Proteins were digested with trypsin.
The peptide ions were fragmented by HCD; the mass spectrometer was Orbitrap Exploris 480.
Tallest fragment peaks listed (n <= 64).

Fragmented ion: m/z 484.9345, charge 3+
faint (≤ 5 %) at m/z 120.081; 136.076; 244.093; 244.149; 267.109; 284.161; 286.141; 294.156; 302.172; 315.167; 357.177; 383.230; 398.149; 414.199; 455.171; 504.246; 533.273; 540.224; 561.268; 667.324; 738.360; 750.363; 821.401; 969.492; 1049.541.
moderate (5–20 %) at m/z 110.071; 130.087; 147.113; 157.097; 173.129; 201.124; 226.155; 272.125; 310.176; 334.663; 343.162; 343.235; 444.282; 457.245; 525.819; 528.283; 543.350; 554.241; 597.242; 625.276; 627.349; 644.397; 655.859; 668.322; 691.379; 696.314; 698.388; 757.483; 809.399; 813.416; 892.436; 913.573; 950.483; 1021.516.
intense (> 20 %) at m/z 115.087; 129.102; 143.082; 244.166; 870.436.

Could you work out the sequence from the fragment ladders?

The precursor has m/z 484.9345 and charge 3+, which gives a neutral mass of 1451.782 Da.

The y ladder begins at 19.018 (water plus a proton) and is read from the C-terminus:
y1 147.113: +128.095 = K
y2 244.166: +97.053 = P
y3 343.235: +99.069 = V
y4 444.282: +101.047 = T
y5 543.350: +99.068 = V
y6 644.397: +101.047 = T
y7 757.483: +113.086 = L/I
y? 913.573: +156.090 = perhaps R, or G + V (order unknown)
Gap between the last y ion and the whole peptide (MH+): 539.22 = a stretch that the mass alone does not identify

From the N-terminus, the b series, with one proton (1.007) as its origin:
b2 143.082: +142.075 = possibly A + A
b? 540.224: +397.142 = a stretch that the mass alone does not identify
b? 597.242: +57.018 = G
b? 696.314: +99.072 = V
b? 809.399: +113.085 = L/I

These steps get as far as (142.075 Da)(397.142 Da)GVLTVTVPK, leaving the gaps open. Each L may be isoleucine.

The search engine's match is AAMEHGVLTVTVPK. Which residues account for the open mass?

AA weighs 142.074, for the gap of 142.075.
MEH weighs 397.142, for the gap of 397.142.
Peptide mass: 1451.781 Da (calculated).

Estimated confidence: very strong, 99%
Explained peaks: y1 = 147.113; y2 = 244.166; y3 = 343.235; y4 = 444.282; y5 = 543.350; y6 = 644.397; y7 = 757.483; y9 = 913.573; y10(2+) = 525.819; y12(2+) = 655.859; y13(2+) = 691.379; b2 = 143.082; b5 = 540.224; b6 = 597.242; b7 = 696.314; b8 = 809.399; y1-H2O = 129.102; y1-NH3 = 130.087; y2-H2O = 226.155; b9-H2O = 892.436; a2 = 115.087; a7 = 668.322; int. TV-CO = 173.129; int. TV = 201.124; int. EH = 267.109; int. TVT-H2O = 284.161; int. HGV = 294.156; int. TVT = 302.172; int. MEH = 398.149; int. MEHG = 455.171; immonium H = 110.071
Likely interfering peptide: VGDAVAFYK, charge 2, m/z 485.26; its peaks: b2 = 157.097; b3 = 272.125; y2 = 310.176; b4 = 343.162; y3 = 457.245; y4 = 528.283; y5 = 627.349; y6 = 698.388; y7 = 813.416; y8 = 870.436